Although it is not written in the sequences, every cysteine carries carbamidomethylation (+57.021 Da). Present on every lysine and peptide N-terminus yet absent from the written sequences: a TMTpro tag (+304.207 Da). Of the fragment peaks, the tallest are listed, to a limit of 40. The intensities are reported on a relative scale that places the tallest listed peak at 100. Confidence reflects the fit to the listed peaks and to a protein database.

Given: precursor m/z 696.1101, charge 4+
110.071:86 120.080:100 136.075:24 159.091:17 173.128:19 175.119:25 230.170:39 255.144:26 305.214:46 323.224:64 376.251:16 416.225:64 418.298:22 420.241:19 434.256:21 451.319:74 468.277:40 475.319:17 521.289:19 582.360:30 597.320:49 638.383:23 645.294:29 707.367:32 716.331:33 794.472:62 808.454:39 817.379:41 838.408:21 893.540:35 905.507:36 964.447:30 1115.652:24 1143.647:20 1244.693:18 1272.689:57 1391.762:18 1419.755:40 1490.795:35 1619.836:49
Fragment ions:
175.119 y1 +R
416.225 y4 +SGP
645.294 y6 +ND
716.331 y7 +A
817.379 y8 +T
964.447 y9 +F
1143.647 b8
1272.689 b9 +E
1419.755 b10 +F
1490.795 b11 +A
1619.836 b12 +E
255.144 y2-NH3
1115.652 a8
1244.693 a9
1391.762 a10
110.071 imm. H
120.080 imm. F
305.214 intact tag
Candidates:
1. SLGISPFHEFAEVVFTANDSGPR: very high, 98%
PTMs: only the fixed ones
Calculated monoisotopic mass: 2780.4094 Da
Mass error: +0.7 ppm
Backbone bonds with an ion: 11 of 22
Protein match: Transthyretin (TTR, O46375)
Taxon: Bos taurus
Observed mass: 2780.411 Da

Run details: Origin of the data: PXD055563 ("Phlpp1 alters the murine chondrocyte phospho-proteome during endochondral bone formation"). Taxon: Mus musculus. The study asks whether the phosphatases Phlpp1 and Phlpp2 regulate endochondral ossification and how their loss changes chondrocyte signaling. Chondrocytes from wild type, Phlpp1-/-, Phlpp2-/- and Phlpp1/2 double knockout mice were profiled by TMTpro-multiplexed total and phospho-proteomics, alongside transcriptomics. Conditions of this sample: material: chondrocytes; extract: total protein (unenriched); fraction: 01. enzyme=trypsin. Instrument | Orbitrap Fusion Lumos.